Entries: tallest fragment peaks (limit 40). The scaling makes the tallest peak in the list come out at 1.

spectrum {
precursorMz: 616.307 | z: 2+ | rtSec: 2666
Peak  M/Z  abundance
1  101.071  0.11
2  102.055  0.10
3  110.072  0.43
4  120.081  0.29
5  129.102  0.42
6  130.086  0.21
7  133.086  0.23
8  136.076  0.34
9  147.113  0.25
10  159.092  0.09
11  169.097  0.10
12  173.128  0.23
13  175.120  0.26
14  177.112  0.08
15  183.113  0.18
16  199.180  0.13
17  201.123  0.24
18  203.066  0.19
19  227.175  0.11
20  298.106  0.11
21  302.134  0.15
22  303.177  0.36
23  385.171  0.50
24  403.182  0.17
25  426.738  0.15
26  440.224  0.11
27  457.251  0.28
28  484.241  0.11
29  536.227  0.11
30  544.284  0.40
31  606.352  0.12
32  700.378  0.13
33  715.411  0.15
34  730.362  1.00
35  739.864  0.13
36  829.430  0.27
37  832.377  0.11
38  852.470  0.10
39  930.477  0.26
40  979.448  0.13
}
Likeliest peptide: SDVTVWSPQGR
Posterior probability: 99%
Mods: none | Elemental formula: C53H82N16O18 | Calculated monoisotopic mass: 1230.5993 Da | Cleavages seen: 7 of 10 | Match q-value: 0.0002 | Protein match: Proteasome subunit alpha type-1 (Prosalpha6, P12881) | Position in protein: 8-18 | Organism: Drosophila melanogaster | Peptide ends: one end was not made by the enzyme
Peak labels: 175.120 y1, 457.251 y4, 544.284 y5, 730.362 y6, 829.430 y7, 930.477 y8, 203.066 b2, 302.134 b3, 403.182 b4, 440.224 y4-NH3, 385.171 b4-H2O, 484.241 b5-H2O, 173.128 internal VT-CO, 183.113 internal VT-H2O, 201.123 internal VT, 101.071 imm(Q), 159.092 imm(W)

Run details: organism=Drosophila melanogaster. Peptides were generated by digestion with trypsin. Tandem mass spectra were obtained on Q Exactive by means of HCD fragmentation.